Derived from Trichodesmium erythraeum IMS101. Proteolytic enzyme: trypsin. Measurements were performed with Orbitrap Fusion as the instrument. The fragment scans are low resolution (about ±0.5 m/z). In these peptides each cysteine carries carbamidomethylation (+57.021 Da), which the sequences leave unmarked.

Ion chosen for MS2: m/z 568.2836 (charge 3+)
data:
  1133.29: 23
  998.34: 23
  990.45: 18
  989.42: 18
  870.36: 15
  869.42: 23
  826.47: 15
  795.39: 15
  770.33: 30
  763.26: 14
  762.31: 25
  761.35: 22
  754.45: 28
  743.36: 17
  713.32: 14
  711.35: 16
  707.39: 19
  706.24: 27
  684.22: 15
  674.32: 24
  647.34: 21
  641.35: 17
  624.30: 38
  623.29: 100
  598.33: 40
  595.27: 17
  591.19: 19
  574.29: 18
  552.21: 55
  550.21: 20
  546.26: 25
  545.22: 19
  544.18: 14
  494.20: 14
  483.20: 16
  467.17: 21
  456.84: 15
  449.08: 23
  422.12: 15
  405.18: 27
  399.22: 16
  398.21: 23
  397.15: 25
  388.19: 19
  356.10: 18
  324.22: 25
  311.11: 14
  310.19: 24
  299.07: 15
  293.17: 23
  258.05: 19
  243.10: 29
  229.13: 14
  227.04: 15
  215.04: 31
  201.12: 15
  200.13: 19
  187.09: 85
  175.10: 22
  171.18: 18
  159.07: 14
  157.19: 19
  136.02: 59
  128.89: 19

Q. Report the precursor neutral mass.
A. Applying (m/z − 1.00728) × 3 yields 1701.829 Da.

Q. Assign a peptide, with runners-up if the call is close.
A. TLLELAEYM(+15.99)AFTER (confidence 99%)

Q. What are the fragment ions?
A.
| m/z | ion |
|---|---|
| 136.02 | immonium Y |
| 175.10 | y1 |
| 187.09 | a2 |
| 215.04 | b2 |
| 310.19 | b3-H2O |
| 388.19 | y3-NH3 |
| 405.18 | y3 |
| 467.17 | y7²⁺ or b8²⁺ |
| 552.21 | y4 |
| 623.29 | y5 |
| 624.30 | y5 isotope |
| 641.35 | b6 |
| 770.33 | y6 |

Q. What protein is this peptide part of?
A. ATPase involved in DNA repair (Tery_0159, Q11A21), residues 145 to 158.